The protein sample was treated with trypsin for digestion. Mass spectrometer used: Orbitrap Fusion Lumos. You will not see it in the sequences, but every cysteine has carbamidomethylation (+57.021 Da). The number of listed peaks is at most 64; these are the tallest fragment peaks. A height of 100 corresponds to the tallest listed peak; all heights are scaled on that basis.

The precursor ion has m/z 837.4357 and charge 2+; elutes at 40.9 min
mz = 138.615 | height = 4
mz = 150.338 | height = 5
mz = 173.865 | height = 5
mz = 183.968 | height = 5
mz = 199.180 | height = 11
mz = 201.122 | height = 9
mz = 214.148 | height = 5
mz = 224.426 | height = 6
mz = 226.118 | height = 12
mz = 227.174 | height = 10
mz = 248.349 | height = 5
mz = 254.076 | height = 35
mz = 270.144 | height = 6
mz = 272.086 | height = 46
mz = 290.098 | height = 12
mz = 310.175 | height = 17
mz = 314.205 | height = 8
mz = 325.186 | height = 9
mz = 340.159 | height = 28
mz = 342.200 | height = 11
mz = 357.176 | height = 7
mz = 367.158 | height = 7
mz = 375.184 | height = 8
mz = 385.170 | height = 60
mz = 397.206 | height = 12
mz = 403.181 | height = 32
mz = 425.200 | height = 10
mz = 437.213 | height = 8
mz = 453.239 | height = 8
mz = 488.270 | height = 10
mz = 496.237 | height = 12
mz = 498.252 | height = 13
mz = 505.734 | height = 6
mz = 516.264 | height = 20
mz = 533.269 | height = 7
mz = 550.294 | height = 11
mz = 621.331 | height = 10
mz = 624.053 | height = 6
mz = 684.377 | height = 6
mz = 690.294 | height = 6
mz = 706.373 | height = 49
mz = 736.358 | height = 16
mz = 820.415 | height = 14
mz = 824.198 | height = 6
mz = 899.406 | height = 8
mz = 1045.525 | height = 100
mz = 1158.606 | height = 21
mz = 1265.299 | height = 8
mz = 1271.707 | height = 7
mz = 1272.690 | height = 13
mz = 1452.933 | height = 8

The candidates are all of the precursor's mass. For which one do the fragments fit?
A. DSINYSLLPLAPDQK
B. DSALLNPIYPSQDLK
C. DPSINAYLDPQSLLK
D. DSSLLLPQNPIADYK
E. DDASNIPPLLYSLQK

D.

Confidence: firm
Fragment ions: internal-LL-CO at 199.180, internal-SL at 201.122, internal-PQ at 226.118, internal-LL at 227.174, b(3)-H2O at 272.086, b(3) at 290.098, y(2) at 310.175, internal-SLL at 314.205, internal-NPI at 325.186, internal-PQN at 340.159, a(4) at 375.184, b(4)-H2O at 385.170, internal-PIAD at 397.206, b(4) at 403.181, y(3) at 425.200, internal-PQNP at 437.213, a(5) at 488.270, y(4) at 496.237, b(5)-H2O at 498.252, b(5) at 516.264, internal-PQNPI at 550.294, internal-PQNPIA at 621.331, y(12)-NH3^2 at 684.377, y(6) at 706.373, y(7) at 820.415, y(9) at 1045.525, y(10) at 1158.606